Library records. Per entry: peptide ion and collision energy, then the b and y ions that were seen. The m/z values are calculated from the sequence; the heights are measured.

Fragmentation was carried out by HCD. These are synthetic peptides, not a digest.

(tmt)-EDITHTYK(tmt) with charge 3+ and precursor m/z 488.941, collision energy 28
(320.70 40)(y3^2) (359.21 30)(b1) (376.28 500)(y1) (389.23 420)(y4^2) (413.22 679)(b5^2) (439.75 70)(y5^2) (463.74 729)(b6^2) (474.24 529)(b2) (496.29 300)(y6^2) (539.34 999)(y2)
(545.27 70)(b7^2) (587.32 220)(b3) (640.39 749)(y3) (688.37 719)(b4) (777.45 60)(y4) (825.43 60)(b5)

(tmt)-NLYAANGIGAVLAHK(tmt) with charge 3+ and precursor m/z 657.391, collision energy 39
(257.17 320)(y2^2) (292.69 140)(y3^2) (344.21 90)(b1) (349.23 80)(y4^2) (376.28 999)(y1) (398.77 60)(y5^2) (434.28 20)(y6^2) (457.30 160)(b2) (462.80 30)(y7^2) (513.33 539)(y2)
(584.37 440)(y3) (620.36 230)(b3) (691.40 360)(b4) (697.46 320)(y4) (762.43 290)(b5) (796.52 100)(y5) (867.56 40)(y6) (876.48 120)(b6) (924.58 160)(y7) (933.50 490)(b7)
(1046.58 40)(b8) (1103.60 80)(b9) (1174.64 100)(b10) (1273.71 30)(b11)

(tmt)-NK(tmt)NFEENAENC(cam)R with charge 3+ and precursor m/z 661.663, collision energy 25
(175.12 210)(y1) (335.15 60)(y2) (344.21 70)(b1) (351.24 120)(b2^2) (408.26 220)(b3^2) (449.19 440)(y3) (481.79 370)(b4^2) (546.32 689)(b5^2) (578.24 100)(y4) (610.84 639)(b6^2)
(649.27 160)(y5) (667.86 380)(b7^2) (703.38 320)(b8^2) (763.32 300)(y6) (767.90 999)(b9^2) (820.39 150)(y11^2) (824.92 300)(b10^2) (892.36 390)(y7) (904.94 370)(b11^2) (1021.40 160)(y8)
(1168.47 90)(y9) (1282.51 90)(y10)

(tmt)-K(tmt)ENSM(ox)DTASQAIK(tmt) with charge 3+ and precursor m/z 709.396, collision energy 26
(358.74 133)(b2^2) (376.28 533)(y1) (489.36 533)(y2) (532.79 67)(b5^2) (560.40 533)(y3) (590.31 999)(b6^2) (640.83 333)(b7^2) (676.35 932)(b8^2) (719.87 466)(b9^2) (775.49 533)(y5)
(783.90 666)(b10^2) (819.41 799)(b11^2) (846.52 200)(y6) (875.96 400)(b12^2) (947.57 466)(y7) (1410.71 67)(y11)

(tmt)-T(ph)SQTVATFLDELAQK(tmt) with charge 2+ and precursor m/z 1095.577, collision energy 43
(376.28 999)(y1) (411.18 180)(b1) (504.33 599)(y2) (575.37 539)(y3) (626.27 80)(b3) (688.46 210)(y4) (817.50 340)(y5) (932.53 80)(y6) (1045.61 80)(y7)

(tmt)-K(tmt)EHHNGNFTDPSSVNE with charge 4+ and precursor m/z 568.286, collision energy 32
(148.06 130)(y1) (262.10 240)(y2) (358.74 10)(b2^2) (368.88 20)(b5^3) (387.89 20)(b6^3) (425.90 70)(b7^3) (427.27 30)(b3^2) (474.93 90)(b8^3) (495.80 60)(b4^2) (508.61 50)(b9^3)
(546.95 999)(b10^3) (552.82 70)(b5^2) (579.30 60)(b11^3) (581.33 20)(b6^2) (608.31 40)(b12^3) (637.32 20)(b13^3) (638.35 90)(b7^2) (711.89 70)(b8^2) (716.47 10)(b2) (762.41 70)(b9^2)
(819.92 689)(b10^2) (853.53 10)(b3)

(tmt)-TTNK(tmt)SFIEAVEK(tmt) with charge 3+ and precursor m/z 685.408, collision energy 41
(331.22 300)(b1) (376.28 999)(y1) (432.27 100)(b2) (452.29 120)(b4^2) (495.80 569)(b5^2) (505.32 659)(y2) (546.31 160)(b3) (569.34 749)(b6^2) (604.39 400)(y3) (625.88 350)(b7^2)
(675.42 569)(y4) (690.40 969)(b8^2) (725.92 579)(b9^2) (775.45 140)(b10^2) (804.47 480)(y5) (862.50 80)(y11^2) (903.57 80)(b4) (917.55 300)(y6) (990.60 70)(b5) (1064.62 150)(y7)
(1137.67 140)(b6) (1151.65 190)(y8) (1250.75 80)(b7) (1379.79 160)(b8)

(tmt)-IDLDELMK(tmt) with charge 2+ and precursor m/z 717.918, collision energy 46
(343.25 549)(b1) (376.28 450)(y1) (458.28 999)(b2) (507.32 250)(y2) (571.37 110)(b3) (620.40 140)(y3) (686.39 789)(b4) (749.44 130)(y4) (815.43 420)(b5) (864.47 50)(y5)
(928.52 100)(b6) (977.55 50)(y6) (1059.56 10)(b7) (1092.58 30)(y7)

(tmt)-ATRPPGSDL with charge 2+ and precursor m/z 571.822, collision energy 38
(132.10 60)(y1) (247.13 110)(y2) (301.21 130)(b1) (334.16 20)(y3) (402.26 90)(b2) (405.25 30)(b6^2) (448.76 60)(b7^2) (488.24 130)(y5) (506.27 999)(b8^2) (558.36 80)(b3)
(585.29 569)(y6) (741.39 20)(y7) (842.44 90)(y8)